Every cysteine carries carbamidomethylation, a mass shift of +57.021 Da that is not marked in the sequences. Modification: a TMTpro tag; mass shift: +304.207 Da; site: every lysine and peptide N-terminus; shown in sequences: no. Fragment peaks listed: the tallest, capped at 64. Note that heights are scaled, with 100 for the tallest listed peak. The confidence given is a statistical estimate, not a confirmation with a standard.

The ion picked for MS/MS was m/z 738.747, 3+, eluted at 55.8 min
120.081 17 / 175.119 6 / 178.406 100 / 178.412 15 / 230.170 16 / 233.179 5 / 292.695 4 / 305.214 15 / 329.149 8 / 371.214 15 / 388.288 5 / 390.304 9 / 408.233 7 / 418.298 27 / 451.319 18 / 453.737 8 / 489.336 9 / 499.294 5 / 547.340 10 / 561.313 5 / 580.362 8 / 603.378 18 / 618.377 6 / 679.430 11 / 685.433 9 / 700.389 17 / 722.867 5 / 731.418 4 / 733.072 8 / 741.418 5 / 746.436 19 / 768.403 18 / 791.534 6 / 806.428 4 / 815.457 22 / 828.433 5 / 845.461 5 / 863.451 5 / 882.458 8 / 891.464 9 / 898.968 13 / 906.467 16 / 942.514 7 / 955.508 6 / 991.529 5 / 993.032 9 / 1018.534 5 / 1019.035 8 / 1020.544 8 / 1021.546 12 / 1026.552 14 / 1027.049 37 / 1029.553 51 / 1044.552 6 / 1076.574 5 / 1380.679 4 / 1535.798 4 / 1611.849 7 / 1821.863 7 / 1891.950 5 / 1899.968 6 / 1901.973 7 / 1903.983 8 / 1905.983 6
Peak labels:
m/z 451.319: y1 +K
m/z 580.362: y2 +E
m/z 679.430: y3 +V
m/z 700.389: y9(2+)
m/z 1611.849: y11 +PD
m/z 806.428: y11(2+)
m/z 863.451: y12(2+) +N
m/z 898.968: y13(2+) +A
m/z 418.298: b1 +I
m/z 489.336: b2 +A
m/z 603.378: b3 +N
m/z 815.457: b5 +PD
m/z 1535.798: b11
m/z 390.304: a1
m/z 733.072: precursor-17(3+)
m/z 305.214: intact tag
Sequence: IANPDQLLTQDVEK with a sodium ion in place of a proton (+21.982 Da) (unlocalised) (prob. 90%)
Source protein: ATP-binding cassette sub-family D member 3 (ABCD3, P28288)
Position in protein: 182-195
Organism: Homo sapiens
Observed mass: 2213.219 Da

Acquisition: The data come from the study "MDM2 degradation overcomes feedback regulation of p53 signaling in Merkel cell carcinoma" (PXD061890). Sample organism: Homo sapiens. Proteins were digested with trypsin. For these measurements the instrument was Orbitrap Fusion Lumos and fragmentation was done by HCD.